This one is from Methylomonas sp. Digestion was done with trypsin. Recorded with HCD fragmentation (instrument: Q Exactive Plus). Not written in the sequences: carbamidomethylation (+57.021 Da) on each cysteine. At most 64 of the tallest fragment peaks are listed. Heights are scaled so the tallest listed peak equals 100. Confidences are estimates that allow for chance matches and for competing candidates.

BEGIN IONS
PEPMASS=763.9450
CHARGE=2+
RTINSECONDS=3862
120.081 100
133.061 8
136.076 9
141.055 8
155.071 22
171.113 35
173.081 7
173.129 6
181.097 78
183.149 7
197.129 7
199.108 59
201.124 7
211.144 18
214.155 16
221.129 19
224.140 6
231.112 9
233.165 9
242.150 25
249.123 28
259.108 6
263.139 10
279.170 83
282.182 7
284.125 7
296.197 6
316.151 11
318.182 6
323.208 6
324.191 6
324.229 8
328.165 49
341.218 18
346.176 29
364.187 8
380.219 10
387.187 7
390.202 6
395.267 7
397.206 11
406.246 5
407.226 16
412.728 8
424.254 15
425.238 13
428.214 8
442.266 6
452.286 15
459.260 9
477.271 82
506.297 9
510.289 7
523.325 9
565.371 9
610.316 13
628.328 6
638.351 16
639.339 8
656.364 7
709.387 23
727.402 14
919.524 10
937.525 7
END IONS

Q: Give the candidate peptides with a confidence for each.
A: QLVTVDAPLIPTFI (prob. 0.99)

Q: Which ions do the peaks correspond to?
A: imm(F) at 120.081 | y2+ at 279.170 | y4+ at 477.271 | PT-H2O internal at 181.097 | PT internal at 199.108 | PTF-H2O internal at 328.165 | PT-CO internal at 171.113 | PTF internal at 346.176 | TF internal at 249.123 | b2+ at 242.150 | b7-H2O+ at 709.387 | TF-CO internal at 221.129 | b3+ at 341.218 | PL internal at 211.144 | b6-H2O+ at 638.351 | a2+ at 214.155 | b4-H2O+ at 424.254 | b7+ at 727.402 | b4-NH3+ at 425.238 | DAPL internal at 397.206 | TVD internal at 316.151 | y3+ at 380.219 | b9-H2O+ at 919.524 | y4-H2O+ at 459.260 | b5-H2O+ at 523.325 | TF-H2O internal at 231.112 | PLI internal at 324.229 | b6-NH3+ at 639.339 | VT internal at 201.124 | DAP internal at 284.125 | PL-CO internal at 183.149 | TVDA internal at 387.187 | b6+ at 656.364 | APLI internal at 395.267 | APL internal at 282.182 | VT-CO internal at 173.129 | b4+ at 442.266 | b3-H2O+ at 323.208 | b2-H2O+ at 224.140 | b3-NH3+ at 324.191

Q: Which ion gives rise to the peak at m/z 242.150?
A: The ion at m/z 242.150 is b2+, corresponding to the first 2 residues (QL), charge 1+.

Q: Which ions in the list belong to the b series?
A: b2, b3, b4, b6 and b7.